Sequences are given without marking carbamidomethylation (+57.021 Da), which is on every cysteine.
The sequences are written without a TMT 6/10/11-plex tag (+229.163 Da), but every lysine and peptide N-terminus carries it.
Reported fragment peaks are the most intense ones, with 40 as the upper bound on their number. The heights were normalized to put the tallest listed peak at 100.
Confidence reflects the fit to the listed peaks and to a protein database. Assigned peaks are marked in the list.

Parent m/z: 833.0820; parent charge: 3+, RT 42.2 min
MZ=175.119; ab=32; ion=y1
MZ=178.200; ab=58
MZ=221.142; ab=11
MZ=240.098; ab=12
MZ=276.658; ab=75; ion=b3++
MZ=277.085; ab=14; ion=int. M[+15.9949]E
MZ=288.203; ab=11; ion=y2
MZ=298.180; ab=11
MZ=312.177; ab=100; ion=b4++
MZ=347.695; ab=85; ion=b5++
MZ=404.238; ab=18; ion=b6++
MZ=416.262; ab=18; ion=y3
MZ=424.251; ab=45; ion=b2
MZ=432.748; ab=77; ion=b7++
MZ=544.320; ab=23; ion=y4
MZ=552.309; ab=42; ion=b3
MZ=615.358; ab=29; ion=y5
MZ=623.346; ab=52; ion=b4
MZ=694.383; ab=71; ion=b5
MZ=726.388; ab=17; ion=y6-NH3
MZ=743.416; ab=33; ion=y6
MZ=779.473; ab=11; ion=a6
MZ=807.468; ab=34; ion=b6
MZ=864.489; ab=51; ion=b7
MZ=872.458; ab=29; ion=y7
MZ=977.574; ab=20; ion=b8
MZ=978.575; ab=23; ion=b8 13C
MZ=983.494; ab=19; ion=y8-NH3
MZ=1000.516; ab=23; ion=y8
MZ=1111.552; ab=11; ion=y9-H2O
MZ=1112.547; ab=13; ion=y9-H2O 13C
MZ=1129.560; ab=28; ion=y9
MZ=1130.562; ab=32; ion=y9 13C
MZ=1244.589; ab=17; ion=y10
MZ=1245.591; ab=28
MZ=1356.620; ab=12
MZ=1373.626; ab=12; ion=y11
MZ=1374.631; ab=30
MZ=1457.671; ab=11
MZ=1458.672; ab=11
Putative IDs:
#1 GHQAALGLM[+15.9949]EDEQEQAQQLR (0.99)
Modified residues: oxidation on M9 | Formula: C100[13C]4H170N31[15N]O37S | Share of listed intensity explained: 85% | Cleavages seen: 18 of 19 | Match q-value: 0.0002 | Precursor neutral mass: 2496.224 Da

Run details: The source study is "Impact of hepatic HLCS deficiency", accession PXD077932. The biological source of the sample is Mus musculus. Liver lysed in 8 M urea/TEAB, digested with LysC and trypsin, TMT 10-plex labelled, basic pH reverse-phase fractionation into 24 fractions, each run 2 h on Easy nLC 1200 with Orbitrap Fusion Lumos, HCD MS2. The digesting enzyme was trypsin. Precursors were fragmented using HCD; instrument: Orbitrap Fusion Lumos.